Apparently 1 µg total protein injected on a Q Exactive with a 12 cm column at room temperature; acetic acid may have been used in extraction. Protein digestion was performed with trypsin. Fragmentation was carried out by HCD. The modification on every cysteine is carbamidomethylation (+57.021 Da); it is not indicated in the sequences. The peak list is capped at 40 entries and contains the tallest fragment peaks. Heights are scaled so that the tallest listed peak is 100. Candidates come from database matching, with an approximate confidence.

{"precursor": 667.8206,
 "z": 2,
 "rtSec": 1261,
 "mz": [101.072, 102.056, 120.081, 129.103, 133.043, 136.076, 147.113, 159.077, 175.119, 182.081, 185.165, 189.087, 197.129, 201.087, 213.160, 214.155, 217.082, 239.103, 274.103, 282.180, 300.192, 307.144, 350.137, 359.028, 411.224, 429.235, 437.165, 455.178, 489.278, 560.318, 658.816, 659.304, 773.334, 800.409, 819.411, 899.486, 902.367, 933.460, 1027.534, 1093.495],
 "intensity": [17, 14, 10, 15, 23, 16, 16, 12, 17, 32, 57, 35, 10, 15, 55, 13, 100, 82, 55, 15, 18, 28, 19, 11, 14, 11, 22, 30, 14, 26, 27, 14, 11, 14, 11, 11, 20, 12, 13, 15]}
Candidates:
#1 QLCNCVAGTGVR: near certain
PTMs: only the fixed ones
Molecular formula: C52H91N19O18S2
Calculated monoisotopic mass: 1333.6231 Da
Precursor error: +2.7 ppm
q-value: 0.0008
Observed mass: 1333.627 Da
Annotation: 658.816 precursor-H2O^2; 560.318 y6; 133.043 imm. C(cam); 101.072 a1; 175.119 y1; 1093.495 y10; 489.278 y5; 659.304 precursor-NH3^2; 214.155 a2; 933.460 y9; 819.411 y8